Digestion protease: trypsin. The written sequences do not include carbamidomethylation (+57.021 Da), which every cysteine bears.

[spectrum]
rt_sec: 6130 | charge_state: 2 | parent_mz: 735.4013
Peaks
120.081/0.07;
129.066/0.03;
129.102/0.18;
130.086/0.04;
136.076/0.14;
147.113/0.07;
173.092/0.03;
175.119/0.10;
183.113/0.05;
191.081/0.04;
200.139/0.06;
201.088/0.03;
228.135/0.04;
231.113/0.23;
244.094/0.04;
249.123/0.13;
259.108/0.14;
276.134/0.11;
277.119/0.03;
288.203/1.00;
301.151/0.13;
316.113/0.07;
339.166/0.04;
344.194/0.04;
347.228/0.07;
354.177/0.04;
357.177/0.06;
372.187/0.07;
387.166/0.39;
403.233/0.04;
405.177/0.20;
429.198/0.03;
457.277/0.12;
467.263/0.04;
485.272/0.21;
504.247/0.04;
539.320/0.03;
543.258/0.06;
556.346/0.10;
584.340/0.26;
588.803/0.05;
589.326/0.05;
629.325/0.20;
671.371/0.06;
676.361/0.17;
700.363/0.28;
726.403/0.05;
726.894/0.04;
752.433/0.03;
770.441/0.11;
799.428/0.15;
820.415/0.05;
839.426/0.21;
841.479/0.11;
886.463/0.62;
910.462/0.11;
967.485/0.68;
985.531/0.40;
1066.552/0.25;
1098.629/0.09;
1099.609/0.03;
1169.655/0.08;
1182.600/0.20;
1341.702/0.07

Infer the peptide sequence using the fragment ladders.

For the precursor at m/z 735.4013 in charge state 2+, the neutral mass is 1468.788 Da.

y series (read from the C-terminus; start 19.018, water plus a proton):
y1 175.119: +156.101 = R
y2 288.203: +113.084 = L/I
y3 403.233: +115.030 = D
y5 629.325: +226.092 = possibly E + P
y6 700.363: +71.038 = A
y7 799.428: +99.065 = V
y8 886.463: +87.035 = S
y9 985.531: +99.068 = V
y11 1169.655: +184.124 = possibly A + L/I
y13 1341.702: +172.047 = possibly D + G
Remainder from the last y ion to MH+: 128.09 = K

The b series goes from the N-terminus, and its starting value is a proton (1.007):
b ion 301.151: +300.144 = residues left unassigned
b ion 372.187: +71.036 = A
b ion 485.272: +113.085 = L/I
b ion 584.340: +99.068 = V
b ion 671.371: +87.031 = S
b ion 770.441: +99.070 = V
b ion 841.479: +71.038 = A
b ion 1182.600: +341.121 = residues left unassigned
Taking water and the last b ion from MH+ leaves 269.18 = possibly L/I + R

Sequence with mass gaps: K<gap 172.047>ALVSVA<gap 226.092>DLR. Leu and Ile weigh the same, so both are written L.

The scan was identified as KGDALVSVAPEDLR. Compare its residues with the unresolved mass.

The gap of 172.047 is GD, calculated 172.048.
The gap of 226.092 is PE, calculated 226.095.
The peptide's calculated mass is 1468.789 Da.

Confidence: firm, 99%
Marked peaks: 175.12 y1, 244.09 internal GDA, 288.20 y2, 301.15 b3, 344.19 a4, 354.18 b4-H2O, 357.18 internal GDAL, 372.19 b4, 403.23 y3, 457.28 a5, 467.26 b5-H2O, 485.27 b5, 556.35 a6, 584.34 b6, 629.33 y5, 671.37 b7, 700.36 y6, 726.40 p-H2O^2, 726.89 p-NH3^2, 752.43 b8-H2O, 770.44 b8, 799.43 y7, 841.48 b9, 886.46 y8, 985.53 y9, 1169.66 y11, 1182.60 b12, 1341.70 y13
Probably co-isolated: EFQVGAYSNQSIK (2+, m/z 735.86): 147.11 y1, 277.12 b2, 347.23 y3, 405.18 b3, 504.25 b4, 676.36 y6, 839.43 y7, 910.46 y8, 967.49 y9, 1066.55 y10